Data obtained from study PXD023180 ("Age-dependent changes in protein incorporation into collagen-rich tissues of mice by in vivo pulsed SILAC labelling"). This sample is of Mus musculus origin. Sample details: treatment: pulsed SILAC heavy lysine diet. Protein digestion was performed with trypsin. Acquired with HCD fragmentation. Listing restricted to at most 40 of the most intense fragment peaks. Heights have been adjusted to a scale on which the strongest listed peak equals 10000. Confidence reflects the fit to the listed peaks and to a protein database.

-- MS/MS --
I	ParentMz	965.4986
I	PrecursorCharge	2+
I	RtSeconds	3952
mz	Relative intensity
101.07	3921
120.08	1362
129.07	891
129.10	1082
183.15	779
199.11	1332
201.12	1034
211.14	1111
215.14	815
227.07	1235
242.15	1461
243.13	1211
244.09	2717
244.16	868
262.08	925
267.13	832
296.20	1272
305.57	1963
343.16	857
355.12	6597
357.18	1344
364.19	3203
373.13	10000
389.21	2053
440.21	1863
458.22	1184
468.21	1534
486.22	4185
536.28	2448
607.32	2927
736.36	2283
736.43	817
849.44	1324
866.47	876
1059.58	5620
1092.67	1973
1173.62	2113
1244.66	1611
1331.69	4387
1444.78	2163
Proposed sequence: EDQIISANPLLEAFGNAK (almost certain, 99%)
Modified residues: none; Monoisotopic mass: 1928.9844 Da; Precursor mass error: -0.9 ppm; Intensity explained: 79%; Bonds covered: 11 of 17; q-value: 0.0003; Precursor neutral mass: 1928.983 Da
Peaks accounted for:
389.21 y4
536.28 y5
607.32 y6
736.36 y7
849.44 y8
1059.58 y10
1173.62 y11
1244.66 y12
1331.69 y13
1444.78 y14
373.13 b3
486.22 b4
129.10 y1-H2O
201.12 y2-NH3
227.07 b2-H2O
355.12 b3-H2O
468.21 b4-H2O
458.22 a4
183.15 internal PL-CO
211.14 internal PL
215.14 internal LE-CO
242.15 internal QI
243.13 internal LE
244.09 internal DQ
357.18 internal DQI
101.07 imm(Q)
120.08 imm(F)